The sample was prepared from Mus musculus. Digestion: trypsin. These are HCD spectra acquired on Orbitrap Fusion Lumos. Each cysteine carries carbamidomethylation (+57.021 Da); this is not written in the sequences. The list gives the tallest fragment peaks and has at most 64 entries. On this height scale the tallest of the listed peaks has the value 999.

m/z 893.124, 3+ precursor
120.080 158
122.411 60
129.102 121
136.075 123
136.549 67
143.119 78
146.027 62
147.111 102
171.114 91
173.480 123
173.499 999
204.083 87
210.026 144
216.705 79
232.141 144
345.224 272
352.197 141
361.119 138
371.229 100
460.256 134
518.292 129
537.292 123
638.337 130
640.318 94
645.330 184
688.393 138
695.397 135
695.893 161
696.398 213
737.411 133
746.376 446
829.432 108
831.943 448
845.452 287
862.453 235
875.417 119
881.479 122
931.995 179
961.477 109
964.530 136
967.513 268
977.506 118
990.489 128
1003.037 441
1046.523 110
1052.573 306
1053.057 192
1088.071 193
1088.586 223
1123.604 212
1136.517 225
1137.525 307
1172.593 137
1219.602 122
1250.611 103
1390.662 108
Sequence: CAEAAAVAATVPGSGVGDAGLRPPMVPR - 90%
Cleavages seen: 10 of 27
Protein match: Lysophosphatidylcholine acyltransferase 2 (Lpcat2, Q8BYI6)
Neutral mass: 2676.350 Da
Order not fixed by the main ion series: C1-E3, P12-R22, P23-R28
Annotated peaks: 831.94 (y17^2+); 746.38 (y15-17^2+); 1003.04 (y21^2+); 1052.57 (y22^2+); 967.51 (y20^2+); 696.40 (y6); 1123.60 (y24^2+); 1088.07 (y23^2+); 932.00 (y19^2+); 361.12 (b3); 881.48 (y18^2+); 204.08 (a2)